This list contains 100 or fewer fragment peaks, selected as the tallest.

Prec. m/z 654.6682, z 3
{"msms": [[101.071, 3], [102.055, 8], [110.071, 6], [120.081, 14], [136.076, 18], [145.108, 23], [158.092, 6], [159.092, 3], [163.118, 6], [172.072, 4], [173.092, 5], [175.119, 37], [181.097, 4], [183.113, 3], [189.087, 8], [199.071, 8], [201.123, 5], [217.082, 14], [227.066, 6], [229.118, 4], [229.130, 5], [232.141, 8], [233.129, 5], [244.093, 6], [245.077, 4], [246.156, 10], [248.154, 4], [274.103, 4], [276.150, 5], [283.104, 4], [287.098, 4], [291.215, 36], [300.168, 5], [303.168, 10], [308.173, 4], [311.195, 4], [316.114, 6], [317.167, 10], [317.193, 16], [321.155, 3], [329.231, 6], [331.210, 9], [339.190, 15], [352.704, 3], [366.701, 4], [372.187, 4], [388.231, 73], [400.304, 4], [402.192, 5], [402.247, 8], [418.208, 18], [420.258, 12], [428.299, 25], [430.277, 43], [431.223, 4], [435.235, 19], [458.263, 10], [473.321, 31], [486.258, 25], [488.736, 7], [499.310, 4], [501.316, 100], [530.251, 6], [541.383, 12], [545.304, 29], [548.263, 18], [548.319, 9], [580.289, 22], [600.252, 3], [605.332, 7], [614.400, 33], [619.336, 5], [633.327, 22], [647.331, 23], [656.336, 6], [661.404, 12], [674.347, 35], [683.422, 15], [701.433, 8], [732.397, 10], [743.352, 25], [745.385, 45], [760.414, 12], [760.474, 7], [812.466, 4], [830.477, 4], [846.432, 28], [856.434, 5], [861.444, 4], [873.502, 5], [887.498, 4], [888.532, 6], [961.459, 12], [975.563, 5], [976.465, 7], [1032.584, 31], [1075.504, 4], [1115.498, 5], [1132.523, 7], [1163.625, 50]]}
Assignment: (itraq4)-SVGIISEGNDTAEDIAAR 0.99
Modified residues: an iTRAQ 4-plex tag on the N-terminus; Monoisotopic mass: 1960.9823 Da; Bonds covered: 17 of 17; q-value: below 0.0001; From protein: Sodium/potassium-transporting ATPase subunit alpha-4 (Atp1a4, Q9WV27); Neutral mass: 1960.983 Da; Order not shown by the fragments: none
Matched peaks: [(102.055, "Imm-E"), (145.108, "tag ion"), (158.092, "y1-NH3"), (172.072, "int(GN)"), (173.092, "int(TA)"), (175.119, "y1"), (183.113, "int(IS-H2O)"), (189.087, "int(SE-CO)"), (199.071, "int(SE-H2O)"), (201.123, "int(IS)"), (217.082, "int(SE)"), (227.066, "int(ED-H2O)"), (229.118, "int(DI)"), (229.130, "y2-NH3"), (232.141, "b1"), (245.077, "int(ED)"), (246.156, "y2"), (274.103, "int(SEG)"), (287.098, "int(GND)"), (300.168, "y3-NH3"), (316.114, "int(AED)"), (317.193, "y3"), (331.210, "b2"), (388.231, "b3"), (430.277, "y4"), (473.321, "a4"), (501.316, "b4"), (545.304, "y5"), (614.400, "b5"), (656.336, "y6-H2O"), (674.347, "y6"), (683.422, "b6-H2O"), (701.433, "b6"), (745.385, "y7"), (812.466, "b7-H2O"), (830.477, "b7"), (846.432, "y8"), (887.498, "b8"), (961.459, "y9"), (1075.504, "y10"), (1115.498, "y11-NH3"), (1132.523, "y11")]

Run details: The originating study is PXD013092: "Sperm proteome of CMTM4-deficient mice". The analysed material came from Mus musculus. Recorded for this sample: material: sperm; itraq mix: Cmtm4 knockout and wild type. Digest: trypsin. The peptides were measured on Q Exactive.